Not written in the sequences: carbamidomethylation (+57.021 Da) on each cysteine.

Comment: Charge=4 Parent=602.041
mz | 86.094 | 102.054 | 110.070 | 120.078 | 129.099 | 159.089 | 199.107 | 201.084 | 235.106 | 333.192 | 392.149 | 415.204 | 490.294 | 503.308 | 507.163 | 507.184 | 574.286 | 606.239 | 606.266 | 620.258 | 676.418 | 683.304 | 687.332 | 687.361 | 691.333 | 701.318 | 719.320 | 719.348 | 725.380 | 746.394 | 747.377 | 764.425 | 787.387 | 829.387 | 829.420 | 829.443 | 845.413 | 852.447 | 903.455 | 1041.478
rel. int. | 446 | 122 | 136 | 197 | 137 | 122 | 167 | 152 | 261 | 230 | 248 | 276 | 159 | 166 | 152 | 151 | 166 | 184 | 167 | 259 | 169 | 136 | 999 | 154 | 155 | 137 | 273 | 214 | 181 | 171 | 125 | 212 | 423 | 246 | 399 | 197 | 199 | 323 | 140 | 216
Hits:
1. IDFEDVIAEPEGTHSFDGIWK [0.90]
Modifications: none; Molecular formula: C110H157N25O36; Calculated monoisotopic mass: 2404.1223 Da; Explained intensity: 46%; Bond coverage: 8 of 20; Precursor neutral mass: 2404.135 Da
Fragment ions:
y2 +WK 333.192
y4 +GI 503.308
y10 2+ 574.286
y12 2+ +PE 687.332
y14 2+ +AE 787.387
b5 620.258
b6 +V 719.320
b8 +IA 903.455
y6-H2O 747.377
b6-H2O 701.318
a6 691.333
internal DFE 392.149
imm L/I 86.094
imm H 110.070
imm F 120.078

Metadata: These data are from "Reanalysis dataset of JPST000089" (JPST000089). organism=Homo sapiens. Conditions of this sample: strain: TIG-120; material: dermal fibroblast cells. The proteins underwent trypsin digestion. The data come from TripleTOF 5600.